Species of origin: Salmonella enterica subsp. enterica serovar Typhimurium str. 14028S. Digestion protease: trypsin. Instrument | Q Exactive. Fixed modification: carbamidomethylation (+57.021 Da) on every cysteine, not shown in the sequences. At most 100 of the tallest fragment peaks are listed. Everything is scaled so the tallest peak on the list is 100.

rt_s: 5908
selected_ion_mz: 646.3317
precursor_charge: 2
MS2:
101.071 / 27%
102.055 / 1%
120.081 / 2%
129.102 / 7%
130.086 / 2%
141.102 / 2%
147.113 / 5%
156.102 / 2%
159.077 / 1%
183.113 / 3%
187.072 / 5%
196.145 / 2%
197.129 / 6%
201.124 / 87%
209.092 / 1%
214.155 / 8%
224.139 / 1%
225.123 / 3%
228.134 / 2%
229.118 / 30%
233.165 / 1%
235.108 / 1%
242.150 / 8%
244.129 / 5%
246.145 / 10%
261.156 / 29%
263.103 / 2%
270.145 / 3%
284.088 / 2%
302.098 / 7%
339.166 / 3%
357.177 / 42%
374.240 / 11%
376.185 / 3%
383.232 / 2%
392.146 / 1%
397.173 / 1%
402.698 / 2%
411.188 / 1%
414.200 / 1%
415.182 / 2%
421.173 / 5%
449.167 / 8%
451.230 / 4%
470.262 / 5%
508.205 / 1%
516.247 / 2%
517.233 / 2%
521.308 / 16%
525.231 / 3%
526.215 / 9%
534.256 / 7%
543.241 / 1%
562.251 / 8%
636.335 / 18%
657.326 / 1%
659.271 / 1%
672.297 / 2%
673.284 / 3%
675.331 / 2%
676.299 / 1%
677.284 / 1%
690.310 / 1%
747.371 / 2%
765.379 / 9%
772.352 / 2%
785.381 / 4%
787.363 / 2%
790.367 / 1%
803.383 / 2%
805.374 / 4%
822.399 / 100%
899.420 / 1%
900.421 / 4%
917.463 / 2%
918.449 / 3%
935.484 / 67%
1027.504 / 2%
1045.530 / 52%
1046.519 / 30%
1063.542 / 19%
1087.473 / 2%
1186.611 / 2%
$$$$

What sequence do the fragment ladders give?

The uncharged mass of the precursor at m/z 646.3317 (2+) is 1290.649 Da.

y series, C-terminal residue first, counted from water plus a proton (19.018):
y1 147.113: +128.095 = K
y2 261.156: +114.043 = N
y3 374.240: +113.084 = L/I
y4 521.308: +147.068 = F
y5 636.335: +115.027 = D
y6 765.379: +129.044 = E
y7 822.399: +57.020 = G
y8 935.484: +113.085 = L/I
y9 1063.542: +128.058 = Q
Interval from the last y ion to the full peptide (MH+): 228.11 = a gap that fits D + L/I, or E + V (order open)

b series, N-terminal end first, starting from the mass of a proton (1.007):
b2 229.118: +228.111 = a gap that fits D + L/I, or E + V, or M + P (order open)
b3 357.177: +128.059 = Q
b4 470.262: +113.085 = L/I

So far the sequence reads {228.111}QLGEDFLNK, with masses in place of the unread parts. L = Leu or Ile.

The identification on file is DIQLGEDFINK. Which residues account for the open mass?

228.111 = DI (calculated 228.111)
Calculated mass 1290.646 Da; observed 1290.649 Da.

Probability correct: 99%
Ions assigned: y7 822.399; a2 201.124; y8 935.484; y9-H2O 1045.530; b3 357.177; y9-NH3 1046.519; b2 229.118; y2 261.156; immonium Q 101.071; y9 1063.542; y5 636.335; y4 521.308; y3 374.240; y6 765.379; internal GEDF 449.167; internal IQ-CO 214.155; internal IQ 242.150; internal GED 302.098; y1-H2O 129.102; y1 147.113; y2-NH3 244.129; internal GE 187.072; b4 470.262; y7-NH3 805.374; y8-NH3 918.449; internal DFI 376.185; b3-H2O 339.166; y7-H2O++ 402.698; internal IN 228.134; y1-NH3 130.086; internal DF 263.103; internal LGED 415.182; y6-H2O 747.371; internal GED-H2O 284.088; immonium F 120.081; immonium E 102.055; internal EDF 392.146; internal DF-CO 235.108; internal GE-CO 159.077